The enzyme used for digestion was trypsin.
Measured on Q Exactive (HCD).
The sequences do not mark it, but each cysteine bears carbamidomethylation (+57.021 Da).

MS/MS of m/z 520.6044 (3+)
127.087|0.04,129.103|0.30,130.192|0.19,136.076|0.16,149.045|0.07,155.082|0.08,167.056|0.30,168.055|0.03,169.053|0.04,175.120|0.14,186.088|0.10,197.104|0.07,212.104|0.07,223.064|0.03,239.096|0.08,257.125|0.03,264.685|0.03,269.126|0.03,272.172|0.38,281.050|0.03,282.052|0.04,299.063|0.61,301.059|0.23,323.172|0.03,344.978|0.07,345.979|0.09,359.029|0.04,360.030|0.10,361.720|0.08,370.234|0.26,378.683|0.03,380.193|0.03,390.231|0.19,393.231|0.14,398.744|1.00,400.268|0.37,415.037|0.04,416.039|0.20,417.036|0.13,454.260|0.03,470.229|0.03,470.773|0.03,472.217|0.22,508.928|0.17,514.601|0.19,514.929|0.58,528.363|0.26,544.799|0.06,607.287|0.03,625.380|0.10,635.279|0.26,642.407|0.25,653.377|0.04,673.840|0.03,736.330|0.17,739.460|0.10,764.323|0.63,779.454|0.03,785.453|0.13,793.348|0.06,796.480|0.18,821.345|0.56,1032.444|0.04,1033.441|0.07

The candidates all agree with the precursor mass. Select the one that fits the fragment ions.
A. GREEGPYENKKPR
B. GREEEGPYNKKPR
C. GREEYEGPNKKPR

It is C, GREEYEGPNKKPR.

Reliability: secure, 99%
Explained peaks: y7(2+) = 398.744, b6 = 764.323, prec-NH3(3+) = 514.929, b7 = 821.345, y2 = 272.172, y3 = 400.268, y6(2+) = 370.234, b5 = 635.279, y4 = 528.363, y5 = 642.407, b4 = 472.217, prec-H2O(3+) = 514.601, y7-NH3(2+) = 390.231, y7 = 796.480, a6 = 736.330, immonium Y = 136.076, y1 = 175.120, y6 = 739.460, y5-NH3 = 625.380, y6-NH3(2+) = 361.720, internal GP = 155.082, internal PN = 212.104, b2-NH3 = 197.104, a7 = 793.348, y9(2+) = 544.799, internal GP-CO = 127.087, b9 = 1032.444, y7-NH3 = 779.454, y4(2+) = 264.685, y11(2+) = 673.840, y8-H2O(2+) = 454.260, internal GPN = 269.126, a5 = 607.287